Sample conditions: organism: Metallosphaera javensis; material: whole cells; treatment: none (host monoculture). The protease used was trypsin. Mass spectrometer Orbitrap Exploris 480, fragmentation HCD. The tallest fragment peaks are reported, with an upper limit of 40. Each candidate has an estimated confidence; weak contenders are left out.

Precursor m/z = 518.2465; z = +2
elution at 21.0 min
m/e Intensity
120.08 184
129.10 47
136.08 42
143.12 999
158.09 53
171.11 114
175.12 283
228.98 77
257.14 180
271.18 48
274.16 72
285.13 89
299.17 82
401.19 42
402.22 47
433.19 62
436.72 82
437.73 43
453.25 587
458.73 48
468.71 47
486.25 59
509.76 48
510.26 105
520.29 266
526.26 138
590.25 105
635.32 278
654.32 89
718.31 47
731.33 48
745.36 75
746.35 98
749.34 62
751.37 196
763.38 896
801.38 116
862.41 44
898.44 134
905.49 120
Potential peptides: {"VAFQHM[Oxidation]MR": "toss-up, 55%", "VAFQHMM[Oxidation]R": "toss-up, 40%"}
Localization is not certain.
Neutral mass: 1034.478 Da
What each peak is, assuming the first: 120.08 = imm(F); 143.12 = a2+; 158.09 = y1-NH3+; 171.11 = b2+; 175.12 = y1+; 401.19 = y6-CH4SO++; 433.19 = y6++; 468.71 = y7++; 486.25 = prec-CH4SO++; 526.26 = y4-CH4SO+; 590.25 = y4+; 654.32 = y5-CH4SO+; 718.31 = y5+; 801.38 = y6-CH4SO+